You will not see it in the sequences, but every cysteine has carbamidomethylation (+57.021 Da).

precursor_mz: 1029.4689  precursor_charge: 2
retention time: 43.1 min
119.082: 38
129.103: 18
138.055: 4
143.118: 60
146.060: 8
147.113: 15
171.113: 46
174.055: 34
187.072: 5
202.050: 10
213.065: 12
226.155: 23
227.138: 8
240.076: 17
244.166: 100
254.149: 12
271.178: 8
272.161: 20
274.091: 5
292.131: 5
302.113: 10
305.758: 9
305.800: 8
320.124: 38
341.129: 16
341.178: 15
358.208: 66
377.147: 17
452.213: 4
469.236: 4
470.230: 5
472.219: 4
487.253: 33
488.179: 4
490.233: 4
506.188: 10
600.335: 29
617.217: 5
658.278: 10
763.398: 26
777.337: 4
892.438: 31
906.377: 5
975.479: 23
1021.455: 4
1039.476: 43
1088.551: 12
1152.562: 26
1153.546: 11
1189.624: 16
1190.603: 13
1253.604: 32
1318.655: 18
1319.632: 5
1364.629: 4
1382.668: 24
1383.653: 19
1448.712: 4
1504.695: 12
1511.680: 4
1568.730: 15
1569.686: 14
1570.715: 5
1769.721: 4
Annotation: y1-H2O at 129.10; a2 at 143.12; y1 at 147.11; b2 at 171.11; internal GE at 187.07; y2-H2O at 226.16; y2-NH3 at 227.14; y2 at 244.17; b3-H2O at 254.15; b3 at 272.16; internal TW(diox)-CO at 292.13; internal TW(diox)-H2O at 302.11; internal TW(diox) at 320.12; y3 at 358.21; internal TW(diox)G at 377.15; y4-H2O at 469.24; y4-NH3 at 470.23; b4-H2O at 472.22; y4 at 487.25; b4 at 490.23; internal TW(diox)GE at 506.19; y5 at 600.34; b6-H2O at 658.28; y6 at 763.40; y7 at 892.44; b8 at 906.38; y8-CH4SO at 975.48; y8 at 1039.48; y9 at 1152.56; y10 at 1253.60; y11-CH4SO at 1318.66; y11-H2O at 1364.63; y12 at 1511.68; y13 at 1568.73
Leading candidate: GITW(diox)GEETLM(ox)EYLENPK
Match confidence: 0.90
Matched intensity: 69%
Species: Bos taurus
Measured neutral mass: 2056.923 Da

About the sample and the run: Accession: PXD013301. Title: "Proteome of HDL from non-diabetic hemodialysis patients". The analysed material came from Homo sapiens. Conditions of this sample: material: HDL from plasma; clinical group: hemodialysis, non-diabetic. enzyme=trypsin. MS/MS acquired on Q Exactive.